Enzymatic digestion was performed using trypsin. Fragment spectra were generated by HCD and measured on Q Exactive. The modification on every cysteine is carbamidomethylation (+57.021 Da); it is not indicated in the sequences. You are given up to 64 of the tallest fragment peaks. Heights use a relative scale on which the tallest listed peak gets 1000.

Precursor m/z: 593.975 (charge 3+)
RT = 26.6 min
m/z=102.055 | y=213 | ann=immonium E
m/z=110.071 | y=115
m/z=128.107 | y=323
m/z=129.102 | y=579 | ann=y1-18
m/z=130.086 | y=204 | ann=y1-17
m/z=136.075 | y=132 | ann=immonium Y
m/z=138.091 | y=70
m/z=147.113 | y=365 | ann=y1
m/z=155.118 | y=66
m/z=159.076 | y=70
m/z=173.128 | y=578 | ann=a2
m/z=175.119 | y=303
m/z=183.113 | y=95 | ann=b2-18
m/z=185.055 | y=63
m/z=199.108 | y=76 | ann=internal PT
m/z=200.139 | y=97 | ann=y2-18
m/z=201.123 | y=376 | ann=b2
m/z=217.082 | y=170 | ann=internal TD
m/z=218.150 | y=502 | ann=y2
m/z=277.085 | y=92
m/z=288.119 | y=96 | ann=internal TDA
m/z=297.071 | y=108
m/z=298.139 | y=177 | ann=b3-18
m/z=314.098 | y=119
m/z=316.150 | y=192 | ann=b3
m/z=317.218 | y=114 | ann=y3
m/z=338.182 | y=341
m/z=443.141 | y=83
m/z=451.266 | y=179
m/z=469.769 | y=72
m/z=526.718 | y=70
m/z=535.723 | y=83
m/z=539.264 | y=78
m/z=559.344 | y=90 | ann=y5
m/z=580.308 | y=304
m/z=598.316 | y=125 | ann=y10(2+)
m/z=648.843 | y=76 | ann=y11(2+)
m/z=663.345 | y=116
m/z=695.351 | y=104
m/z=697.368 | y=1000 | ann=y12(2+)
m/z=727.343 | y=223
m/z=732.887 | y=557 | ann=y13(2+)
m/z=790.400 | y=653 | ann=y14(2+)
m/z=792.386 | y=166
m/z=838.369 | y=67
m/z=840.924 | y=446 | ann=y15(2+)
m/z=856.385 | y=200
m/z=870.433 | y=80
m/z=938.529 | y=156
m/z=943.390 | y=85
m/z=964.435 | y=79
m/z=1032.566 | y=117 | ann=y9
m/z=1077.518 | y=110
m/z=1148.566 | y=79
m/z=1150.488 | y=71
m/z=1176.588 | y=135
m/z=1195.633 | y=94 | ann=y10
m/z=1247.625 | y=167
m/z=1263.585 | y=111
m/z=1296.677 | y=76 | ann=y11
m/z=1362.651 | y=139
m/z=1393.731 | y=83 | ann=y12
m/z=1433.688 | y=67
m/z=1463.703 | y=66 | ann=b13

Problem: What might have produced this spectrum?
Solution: VTDAPTYTTRDELVAK, 99%

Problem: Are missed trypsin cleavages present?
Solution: 1, on the C-terminal side of R10.

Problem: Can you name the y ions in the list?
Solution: y1, y2, y3, y5, y9, y10, y11, y12, y13, y14 and y15.

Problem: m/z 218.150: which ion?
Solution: The ion y2 accounts for m/z 218.150: the last 2 residues (AK), charge 1+.

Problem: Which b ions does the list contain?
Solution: b2, b3 and b13.